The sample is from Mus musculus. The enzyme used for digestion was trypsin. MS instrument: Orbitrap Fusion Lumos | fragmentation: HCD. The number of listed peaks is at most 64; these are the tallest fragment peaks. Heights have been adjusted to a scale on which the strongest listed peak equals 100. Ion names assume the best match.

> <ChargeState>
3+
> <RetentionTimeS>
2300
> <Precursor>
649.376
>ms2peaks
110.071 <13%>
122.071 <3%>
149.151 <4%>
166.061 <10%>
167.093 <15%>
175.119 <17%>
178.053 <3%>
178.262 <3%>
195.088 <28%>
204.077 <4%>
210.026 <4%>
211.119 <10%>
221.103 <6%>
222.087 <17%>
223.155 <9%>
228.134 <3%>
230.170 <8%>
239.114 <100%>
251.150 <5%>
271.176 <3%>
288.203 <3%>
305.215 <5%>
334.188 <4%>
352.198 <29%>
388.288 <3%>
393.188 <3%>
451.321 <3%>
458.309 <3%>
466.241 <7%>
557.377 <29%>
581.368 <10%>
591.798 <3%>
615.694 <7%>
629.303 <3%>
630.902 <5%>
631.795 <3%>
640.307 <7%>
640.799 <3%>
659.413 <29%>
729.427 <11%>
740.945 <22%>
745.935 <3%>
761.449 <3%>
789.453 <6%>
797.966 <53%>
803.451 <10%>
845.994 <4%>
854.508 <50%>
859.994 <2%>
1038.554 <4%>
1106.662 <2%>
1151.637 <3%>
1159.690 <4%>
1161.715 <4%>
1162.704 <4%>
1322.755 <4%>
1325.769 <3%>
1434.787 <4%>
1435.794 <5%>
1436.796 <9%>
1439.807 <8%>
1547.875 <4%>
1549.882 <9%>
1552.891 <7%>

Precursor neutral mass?
1945.106 Da; that is (m/z − 1.00728) times 3.

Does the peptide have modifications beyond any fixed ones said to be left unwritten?
Yes. Mods: a TMTpro tag on K8.

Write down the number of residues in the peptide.
The peptide has 15 residues.

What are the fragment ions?
110.071 -> Imm-H; 175.119 -> y1+; 211.119 -> a2+; 221.103 -> b2-H2O+; 223.155 -> int HI-CO; 228.134 -> int IN; 239.114 -> b2+; 251.150 -> int HI; 271.176 -> y2-NH3+; 288.203 -> y2+; 305.215 -> cleaved tag; 334.188 -> b3-H2O+; 352.198 -> b3+; 458.309 -> y4+; 466.241 -> b4+; 557.377 -> y5+; 581.368 -> y8++; 615.694 -> y14+++; 629.303 -> b5+; 630.902 -> y9++; 659.413 -> y10++; 729.427 -> y7+; 740.945 -> y11++; 789.453 -> y12-NH3++; 797.966 -> y12++; 845.994 -> y13-NH3++; 854.508 -> y13++

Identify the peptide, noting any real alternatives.
#1 THINYGVK(+304.21)GDVAVIR (near certain)